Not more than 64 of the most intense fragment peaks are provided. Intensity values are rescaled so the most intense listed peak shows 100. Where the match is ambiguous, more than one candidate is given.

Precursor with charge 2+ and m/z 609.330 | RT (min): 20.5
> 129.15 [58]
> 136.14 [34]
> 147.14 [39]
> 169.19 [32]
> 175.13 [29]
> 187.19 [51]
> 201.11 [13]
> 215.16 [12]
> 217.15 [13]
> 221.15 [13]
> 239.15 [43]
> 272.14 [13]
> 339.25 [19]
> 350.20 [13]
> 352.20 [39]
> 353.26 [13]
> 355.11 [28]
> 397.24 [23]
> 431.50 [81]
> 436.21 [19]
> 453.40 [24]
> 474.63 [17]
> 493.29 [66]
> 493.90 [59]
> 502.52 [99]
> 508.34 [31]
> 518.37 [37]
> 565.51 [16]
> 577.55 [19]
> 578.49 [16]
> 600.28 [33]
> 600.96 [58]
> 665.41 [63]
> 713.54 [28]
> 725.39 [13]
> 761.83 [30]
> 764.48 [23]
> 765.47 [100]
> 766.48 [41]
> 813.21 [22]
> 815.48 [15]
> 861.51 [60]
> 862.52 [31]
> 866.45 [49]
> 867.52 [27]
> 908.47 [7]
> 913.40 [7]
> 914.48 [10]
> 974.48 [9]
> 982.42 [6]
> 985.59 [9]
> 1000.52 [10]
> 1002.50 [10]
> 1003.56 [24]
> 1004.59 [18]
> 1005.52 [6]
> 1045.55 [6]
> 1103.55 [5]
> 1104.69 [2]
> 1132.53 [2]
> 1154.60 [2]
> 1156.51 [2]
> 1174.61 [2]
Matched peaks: [(129.15, "y1-H2O"), (136.14, "imm Y"), (147.14, "y1"), (187.19, "a2"), (215.16, "b2"), (352.20, "b3"), (353.26, "b3 M+1"), (397.24, "y3"), (453.40, "b4"), (502.52, "y9^2+"), (600.28, "p-H2O^2+"), (765.47, "y7"), (766.48, "y7 M+1"), (866.45, "y8"), (867.52, "y8 M+1"), (908.47, "b9"), (985.59, "y9-H2O"), (1003.56, "y9"), (1004.59, "y9 M+1")]
Candidate: TIHTPSLASYK (confidence 0.99)
Mods: none | Elemental formula: C55H88N14O17 | Monoisotopic mass: 1216.6452 Da | Matched intensity: 41% | Cleavages seen: 6 of 10

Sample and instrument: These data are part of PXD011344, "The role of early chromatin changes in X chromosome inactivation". The origin of the sample is Mus musculus. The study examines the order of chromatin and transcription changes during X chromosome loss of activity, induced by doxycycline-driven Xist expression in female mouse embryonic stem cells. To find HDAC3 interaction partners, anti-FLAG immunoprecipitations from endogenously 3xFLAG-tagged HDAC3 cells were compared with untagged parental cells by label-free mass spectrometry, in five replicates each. Sample conditions: strain: TX1072 female embryonic stem cell line or derived clone; material: embryonic stem cell nuclear extract; extract: anti-FLAG immunoprecipitation, on-bead digest. Proteolysis was carried out with trypsin. Instrument used: Orbitrap Fusion. Fragmentation used: HCD. Fragment m/z values are accurate only to about 0.5.